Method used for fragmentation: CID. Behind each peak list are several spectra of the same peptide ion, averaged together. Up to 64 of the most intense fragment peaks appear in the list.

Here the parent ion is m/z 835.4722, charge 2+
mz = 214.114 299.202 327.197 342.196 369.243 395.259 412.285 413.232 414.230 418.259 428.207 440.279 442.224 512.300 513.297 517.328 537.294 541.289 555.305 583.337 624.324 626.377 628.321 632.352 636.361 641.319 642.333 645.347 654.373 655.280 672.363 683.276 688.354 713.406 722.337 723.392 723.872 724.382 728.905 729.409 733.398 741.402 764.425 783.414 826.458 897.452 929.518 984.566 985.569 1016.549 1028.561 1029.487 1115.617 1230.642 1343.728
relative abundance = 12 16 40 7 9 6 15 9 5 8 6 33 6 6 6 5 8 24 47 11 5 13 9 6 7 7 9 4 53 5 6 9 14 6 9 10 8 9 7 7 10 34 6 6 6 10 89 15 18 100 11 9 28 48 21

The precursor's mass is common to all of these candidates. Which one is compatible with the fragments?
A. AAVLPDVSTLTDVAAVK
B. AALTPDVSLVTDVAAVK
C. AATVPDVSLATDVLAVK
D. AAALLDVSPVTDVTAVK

It is D, AAALLDVSPVTDVTAVK. Series b and y, matched ions: 1 for A, 1 for B, 2 for C and 18 for D.

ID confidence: very high
Assignments: 214.114 -> b_3+, 299.202 -> y_3-H2O+, 327.197 -> b_4+, 342.196 -> internal-LLD, 369.243 -> internal-AALL, 412.285 -> a_5+, 413.232 -> internal-ALLD, 414.230 -> internal-ALLD iso1, 418.259 -> y_4+, 440.279 -> b_5+, 517.328 -> y_5+, 537.294 -> b_6-H2O+, 555.305 -> b_6+, 626.377 -> a_7+, 632.352 -> y_6+, 636.361 -> b_7-H2O+, 654.373 -> b_7+, 672.363 -> y_13++, 713.406 -> a_8+, 723.392 -> b_8-H2O+, 728.905 -> y_14++, 729.409 -> y_14++ iso1, 733.398 -> y_7+, 741.402 -> b_8+, 764.425 -> y_15++, 826.458 -> precursor-H2O++, 929.518 -> y_9+, 1016.549 -> y_10+, 1115.617 -> y_11+, 1230.642 -> y_12+, 1343.728 -> y_13+